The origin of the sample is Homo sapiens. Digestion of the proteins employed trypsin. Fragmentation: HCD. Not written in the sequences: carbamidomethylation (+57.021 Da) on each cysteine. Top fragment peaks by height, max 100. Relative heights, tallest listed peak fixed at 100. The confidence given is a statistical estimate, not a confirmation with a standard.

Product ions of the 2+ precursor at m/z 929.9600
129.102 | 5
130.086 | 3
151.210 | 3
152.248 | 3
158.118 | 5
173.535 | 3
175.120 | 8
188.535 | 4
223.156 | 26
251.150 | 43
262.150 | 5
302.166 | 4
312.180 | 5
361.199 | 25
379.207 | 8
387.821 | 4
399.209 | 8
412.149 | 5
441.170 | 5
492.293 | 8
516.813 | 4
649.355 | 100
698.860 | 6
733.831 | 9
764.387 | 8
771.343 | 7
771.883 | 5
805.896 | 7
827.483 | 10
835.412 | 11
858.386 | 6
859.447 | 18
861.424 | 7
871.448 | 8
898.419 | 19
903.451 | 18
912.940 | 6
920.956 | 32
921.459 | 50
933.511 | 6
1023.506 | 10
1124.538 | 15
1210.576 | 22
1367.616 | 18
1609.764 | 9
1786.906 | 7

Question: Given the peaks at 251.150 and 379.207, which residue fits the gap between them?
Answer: The separation is 128.057, consistent with glutamine (Q) at residue mass 128.059.

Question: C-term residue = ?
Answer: Arginine (R)

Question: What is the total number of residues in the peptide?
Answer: The peptide has 16 residues.

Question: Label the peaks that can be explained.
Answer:
  175.120 y1
  262.150 y2
  399.209 y3
  649.355 y5
  764.387 y6
  835.412 y7
  1023.506 y9
  1124.538 y10
  1367.616 y12
  861.424 y15²⁺
  251.150 b2
  379.207 b3
  492.293 b4
  1210.576 b11
  361.199 b3-H2O
  223.156 a2
  920.956 prec-H2O²⁺
  921.459 prec-NH3²⁺

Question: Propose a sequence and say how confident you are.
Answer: {"HLQLNETSTAN(+0.98)HIHSR": 0.99}

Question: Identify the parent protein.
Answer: Transmembrane protein 41A (TMEM41A, Q96HV5), residues 246 to 261.

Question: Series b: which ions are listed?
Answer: b2, b3, b4 and b11.

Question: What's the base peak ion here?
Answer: The m/z 649.355 peak is y5, meaning the last 5 residues (HIHSR), charge 1+.